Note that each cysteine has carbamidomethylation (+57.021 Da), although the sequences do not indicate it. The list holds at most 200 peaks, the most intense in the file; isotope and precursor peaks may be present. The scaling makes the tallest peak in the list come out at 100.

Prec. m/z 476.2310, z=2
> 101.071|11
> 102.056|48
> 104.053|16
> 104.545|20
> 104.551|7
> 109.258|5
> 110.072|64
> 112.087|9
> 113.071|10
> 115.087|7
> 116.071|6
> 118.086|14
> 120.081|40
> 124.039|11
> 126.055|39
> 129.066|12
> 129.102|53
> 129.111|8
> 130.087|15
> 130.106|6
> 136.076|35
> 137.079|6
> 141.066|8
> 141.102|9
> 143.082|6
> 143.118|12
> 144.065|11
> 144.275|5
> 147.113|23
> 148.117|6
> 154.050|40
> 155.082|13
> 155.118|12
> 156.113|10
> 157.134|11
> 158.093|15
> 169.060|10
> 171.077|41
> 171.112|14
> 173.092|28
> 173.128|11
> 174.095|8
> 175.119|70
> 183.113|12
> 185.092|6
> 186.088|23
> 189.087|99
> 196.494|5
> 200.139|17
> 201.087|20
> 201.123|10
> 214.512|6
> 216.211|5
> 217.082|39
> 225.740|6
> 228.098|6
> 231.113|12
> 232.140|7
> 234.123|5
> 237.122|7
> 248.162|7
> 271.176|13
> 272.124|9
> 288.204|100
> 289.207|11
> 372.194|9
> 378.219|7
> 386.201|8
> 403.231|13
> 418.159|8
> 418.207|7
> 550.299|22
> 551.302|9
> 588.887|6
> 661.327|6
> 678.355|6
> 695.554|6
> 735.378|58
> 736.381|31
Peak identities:
y1: 175.119
y2: 288.204
y3: 403.231
y4: 550.299
y5: 678.355
y6: 735.378
b2: 217.082
y1-NH3: 158.093
y2-NH3: 271.176
y3-NH3: 386.201
y5-NH3: 661.327
a2: 189.087
Q immonium: 101.071
E immonium: 102.056
R-NH3 immonium: 112.087
F immonium: 120.081
y2+i: 289.207
y4+i: 551.302
y6+i: 736.381
Potential peptides:
1) SEGQFDLR - 99%
Mods: none; Chemical formula: C40H62N12O15; Calculated monoisotopic mass: 950.4458 Da; Mass error: +1.8 ppm; Matched intensity: 43%; Backbone bonds with an ion: 6 of 7; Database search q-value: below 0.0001; Species: Bordetella bronchiseptica; Observed mass: 950.447 Da

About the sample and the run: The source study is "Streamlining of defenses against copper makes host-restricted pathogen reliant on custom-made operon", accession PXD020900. The analysed material came from Bordetella bronchiseptica. Sample conditions: material: cells; medium: Stainer-Scholte medium. Enzyme used for proteolysis: trypsin. Acquisition instrument: Q Exactive.